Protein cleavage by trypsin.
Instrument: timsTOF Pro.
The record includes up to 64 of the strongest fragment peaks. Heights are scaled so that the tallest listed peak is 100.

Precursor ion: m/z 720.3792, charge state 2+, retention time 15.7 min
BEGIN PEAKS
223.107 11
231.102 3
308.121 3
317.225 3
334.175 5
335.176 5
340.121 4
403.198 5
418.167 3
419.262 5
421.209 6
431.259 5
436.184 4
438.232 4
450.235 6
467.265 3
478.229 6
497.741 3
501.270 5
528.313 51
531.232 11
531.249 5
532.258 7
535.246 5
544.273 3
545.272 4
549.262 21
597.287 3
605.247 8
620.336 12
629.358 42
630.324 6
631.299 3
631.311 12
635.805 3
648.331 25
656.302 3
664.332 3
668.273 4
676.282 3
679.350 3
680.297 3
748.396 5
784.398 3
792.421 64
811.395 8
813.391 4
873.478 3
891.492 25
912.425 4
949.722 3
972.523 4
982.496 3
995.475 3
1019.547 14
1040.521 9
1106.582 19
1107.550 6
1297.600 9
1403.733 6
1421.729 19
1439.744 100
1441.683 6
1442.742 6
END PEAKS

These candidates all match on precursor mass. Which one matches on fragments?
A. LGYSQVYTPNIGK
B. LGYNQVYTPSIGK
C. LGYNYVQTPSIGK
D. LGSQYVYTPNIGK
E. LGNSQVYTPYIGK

A

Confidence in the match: 0.99
Annotation: 308.121 int(GYS), 334.175 b3, 403.198 b4-H2O, 421.209 b4, 431.259 y4, 436.184 int(GYSQ), 478.229 int(YSQV), 501.270 y9-H2O^2, 528.313 y5, 531.249 b5-H2O, 549.262 b5, 620.336 a6, 629.358 y6, 630.324 b6-H2O, 631.311 b6-NH3, 648.331 b6, 792.421 y7, 811.395 b7, 873.478 y8-H2O, 891.492 y8, 1019.547 y9, 1106.582 y10, 1439.744 prec